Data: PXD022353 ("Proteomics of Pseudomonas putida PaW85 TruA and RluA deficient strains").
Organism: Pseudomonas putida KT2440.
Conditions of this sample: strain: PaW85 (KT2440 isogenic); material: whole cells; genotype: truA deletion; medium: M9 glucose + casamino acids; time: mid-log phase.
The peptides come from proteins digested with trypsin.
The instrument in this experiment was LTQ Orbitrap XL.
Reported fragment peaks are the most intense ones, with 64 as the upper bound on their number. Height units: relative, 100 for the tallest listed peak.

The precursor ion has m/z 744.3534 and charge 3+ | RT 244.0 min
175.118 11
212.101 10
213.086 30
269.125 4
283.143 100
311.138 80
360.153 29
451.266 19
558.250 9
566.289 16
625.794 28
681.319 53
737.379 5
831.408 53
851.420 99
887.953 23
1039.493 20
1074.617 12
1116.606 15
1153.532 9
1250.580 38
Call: YFLPDFPTPNGMGIDDYLR (near certain)
Mods: none | Elemental formula: C104H147N23O30S | Error: -0.9 ppm | Matched intensity: 82% | Cleavages seen: 9 of 18 | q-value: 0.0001 | Protein's organism: Pseudomonas putida | Precursor neutral mass: 2230.038 Da | Order not shown by the fragments: Y1-F2, L3-T8, G11-M12, G13-I14, Y17-L18
Matched peaks: 175.118 y1, 451.266 y3, 566.289 y4, 681.319 y5, 851.420 y7, 1039.493 y9, 1153.532 y10, 1250.580 y11, 625.794 y11^2+, 311.138 b2, 283.143 a2, 212.101 PN internal, 213.086 PD internal, 269.125 PNG internal, 360.153 PDF internal